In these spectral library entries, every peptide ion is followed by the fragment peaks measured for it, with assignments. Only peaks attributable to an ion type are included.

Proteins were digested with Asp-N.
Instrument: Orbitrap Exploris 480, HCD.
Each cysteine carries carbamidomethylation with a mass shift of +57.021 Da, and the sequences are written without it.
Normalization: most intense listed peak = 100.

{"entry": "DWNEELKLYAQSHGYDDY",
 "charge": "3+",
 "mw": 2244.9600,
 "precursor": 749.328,
 "peaks": [[136.076, 89, "imm. Y"], [159.092, 15, "imm. W"], [182.081, 48, "y1"], [216.099, 5, "int(QS)"], [225.099, 8, "int(SH)"], [242.186, 7, "int(LK)"], [244.093, 28, "int(NE)"], [259.093, 7, "int(EE)"], [274.119, 100, "a2"], [284.103, 19, "b2-H2O"], [297.109, 8, "y2"], [302.114, 39, "b2"], [373.135, 26, "int(NEE)"], [416.158, 8, "b3"], [424.193, 5, "int(AQSH)"], [486.220, 7, "int(NEEL)"], [545.202, 5, "b4"], [657.223, 7, "b5-NH3"], [674.242, 7, "b5"], [769.284, 17, "y6"], [856.312, 10, "y7"], [898.406, 5, "b7-NH3"], [984.367, 8, "y8"], [1028.511, 9, "b8"], [1032.952, 9, "b17²⁺"], [1037.401, 15, "y9-H2O"], [1055.411, 19, "y9"], [1218.477, 19, "y10"], [1331.560, 16, "y11"], [1459.661, 7, "y12"]]}
Match confidence: very high, 99%